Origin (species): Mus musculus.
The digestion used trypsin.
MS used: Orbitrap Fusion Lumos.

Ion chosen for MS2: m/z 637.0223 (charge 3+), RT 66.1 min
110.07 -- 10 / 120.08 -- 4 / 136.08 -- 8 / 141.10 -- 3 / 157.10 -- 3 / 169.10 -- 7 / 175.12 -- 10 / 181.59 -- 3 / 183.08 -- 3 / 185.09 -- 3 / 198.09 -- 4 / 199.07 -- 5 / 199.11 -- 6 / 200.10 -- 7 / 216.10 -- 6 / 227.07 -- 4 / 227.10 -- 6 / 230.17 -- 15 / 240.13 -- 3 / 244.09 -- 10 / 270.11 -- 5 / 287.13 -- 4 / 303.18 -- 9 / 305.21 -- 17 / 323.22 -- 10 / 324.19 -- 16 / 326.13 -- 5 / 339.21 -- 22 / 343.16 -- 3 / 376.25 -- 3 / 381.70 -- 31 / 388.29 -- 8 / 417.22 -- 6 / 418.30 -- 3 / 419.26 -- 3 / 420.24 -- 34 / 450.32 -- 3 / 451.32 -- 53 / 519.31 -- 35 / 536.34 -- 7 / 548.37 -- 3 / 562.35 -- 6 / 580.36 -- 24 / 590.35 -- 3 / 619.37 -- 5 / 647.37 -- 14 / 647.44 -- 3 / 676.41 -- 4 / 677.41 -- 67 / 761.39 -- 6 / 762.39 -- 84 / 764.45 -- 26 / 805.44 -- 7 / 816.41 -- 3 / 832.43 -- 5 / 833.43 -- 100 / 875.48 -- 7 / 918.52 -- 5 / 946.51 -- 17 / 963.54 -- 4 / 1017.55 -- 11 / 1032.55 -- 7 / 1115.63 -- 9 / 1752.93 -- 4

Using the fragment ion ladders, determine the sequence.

The precursor at m/z 637.0223, charge 3+, has a neutral mass of 1908.045 Da.

y series | from C-terminus | start H2O + H+ (19.018):
y1 451.32: +432.30 = K(+304.21)
y2 580.36: +129.04 = E
y3 677.41: +97.05 = P
y4 764.45: +87.04 = S
y6 963.54: +199.09 = a gap (could be A + Q, in either order)
Mass difference, last y ion to MH+: 945.51 = an unresolved gap

b ladder, read from the N-terminal end, beginning with a proton (1.007):
b1 420.24: +419.23 = D with the terminal +304.21
b2 519.31: +99.07 = V
b3 647.37: +128.06 = Q
b4 762.39: +115.02 = D
b5 833.43: +71.04 = A
b6 946.51: +113.08 = L/I
b7 1017.55: +71.04 = A

Joining the ladders at b 1017.55 and y 764.45: 128.06 = Q

The peptide matched here is [+304.2071]-DVQDAIAQSPEK[+304.2071]; its mass is calculated as 1908.045 Da. The mass differences alone cannot distinguish L from I.

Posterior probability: 0.99
Assignments: 833.43 b5 | 762.39 b4 | 677.41 y3 | 451.32 y1 | 519.31 b2 | 420.24 b1 | 764.45 y4 | 580.36 y2 | 339.21 y3²⁺ | 946.51 b6 | 305.21 cleaved tag | 647.37 b3 | 1017.55 b7 | 244.09 QD internal | 200.10 AQ internal | 875.48 y5-NH3 | 805.44 a5 | 216.10 QS internal | 227.10 PE internal | 199.11 PE-CO internal | 562.35 y2-H2O | 918.52 a6 | 619.37 a3 | 287.13 AQS internal | 963.54 y6 | 198.09 QS-H2O internal | 343.16 VQD internal | 157.10 SP-CO internal | 185.09 SP internal | 816.41 b5-NH3